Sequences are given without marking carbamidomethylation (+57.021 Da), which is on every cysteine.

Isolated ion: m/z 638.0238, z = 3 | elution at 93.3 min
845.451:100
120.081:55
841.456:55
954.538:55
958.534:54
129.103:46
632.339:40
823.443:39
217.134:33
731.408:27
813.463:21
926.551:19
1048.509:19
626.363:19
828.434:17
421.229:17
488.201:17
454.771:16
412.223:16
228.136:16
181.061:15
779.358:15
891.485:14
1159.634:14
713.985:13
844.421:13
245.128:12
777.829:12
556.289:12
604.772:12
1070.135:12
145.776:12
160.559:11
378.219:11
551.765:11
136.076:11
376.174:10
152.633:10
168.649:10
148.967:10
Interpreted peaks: {"y5+": 632.34, "y6+": 731.41, "y7+": 845.45, "y8+": 958.53, "b5+": 626.36, "b7+": 841.46, "b7++": 421.23, "b8+": 954.54, "y2-H2O+": 228.14, "b7-H2O+": 823.44, "b7-H2O++": 412.22, "a7+": 813.46, "a8+": 926.55}
Call: EIRNIQSIINVTRENI, high
PTMs: none; Protein match: non-specific serine/threonine protein kinase (LOC113493668, A0A7E5VGT0); Measured neutral mass: 1911.050 Da; Residues whose order the peaks leave open: E1-I5, Q6-S7, T12-I16

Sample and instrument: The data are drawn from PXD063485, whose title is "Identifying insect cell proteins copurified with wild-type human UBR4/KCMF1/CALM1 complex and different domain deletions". Sample: Trichoplusia ni. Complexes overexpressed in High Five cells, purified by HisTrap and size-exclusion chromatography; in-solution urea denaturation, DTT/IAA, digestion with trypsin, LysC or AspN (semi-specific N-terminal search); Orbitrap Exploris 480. Sample details: strain: High Five cells; material: purified recombinant human UBR4/KCMF1/CALM1 complex with copurified insect proteins; extract: HisTrap affinity and size-exclusion purification. For digestion, Asp-N was used. Precursors were fragmented using HCD; instrument: Orbitrap Exploris 480.